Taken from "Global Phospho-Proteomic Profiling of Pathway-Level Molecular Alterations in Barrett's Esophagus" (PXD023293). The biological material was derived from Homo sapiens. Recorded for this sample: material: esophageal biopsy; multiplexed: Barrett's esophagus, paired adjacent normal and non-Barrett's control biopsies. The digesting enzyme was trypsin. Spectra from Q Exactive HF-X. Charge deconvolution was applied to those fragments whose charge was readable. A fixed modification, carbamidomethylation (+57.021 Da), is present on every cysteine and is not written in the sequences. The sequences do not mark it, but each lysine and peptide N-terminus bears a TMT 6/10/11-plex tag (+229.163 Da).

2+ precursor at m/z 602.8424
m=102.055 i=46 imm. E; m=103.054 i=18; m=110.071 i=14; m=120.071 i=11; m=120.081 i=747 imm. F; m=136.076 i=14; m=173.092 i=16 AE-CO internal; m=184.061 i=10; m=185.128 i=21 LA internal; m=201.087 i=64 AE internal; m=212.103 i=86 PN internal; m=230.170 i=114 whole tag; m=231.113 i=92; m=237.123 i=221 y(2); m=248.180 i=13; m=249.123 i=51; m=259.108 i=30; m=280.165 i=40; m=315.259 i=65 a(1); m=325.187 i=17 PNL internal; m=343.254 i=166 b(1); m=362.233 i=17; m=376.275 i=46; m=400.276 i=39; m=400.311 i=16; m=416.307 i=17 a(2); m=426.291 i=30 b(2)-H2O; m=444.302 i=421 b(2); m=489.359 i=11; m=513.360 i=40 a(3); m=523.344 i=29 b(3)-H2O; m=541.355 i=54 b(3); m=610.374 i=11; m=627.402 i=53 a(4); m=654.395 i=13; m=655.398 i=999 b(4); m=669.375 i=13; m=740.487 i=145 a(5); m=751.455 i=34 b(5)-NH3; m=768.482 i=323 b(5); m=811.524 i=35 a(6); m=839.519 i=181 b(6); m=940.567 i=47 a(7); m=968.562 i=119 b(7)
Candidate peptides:
1. ITPNLAEFA, 99%
PTMs: only the fixed ones
Chemical formula: C53[13C]4H90N11[15N]O16
Source protein: Alpha-1-antitrypsin (SERPINA1, P01009)
Precursor neutral mass: 1203.670 Da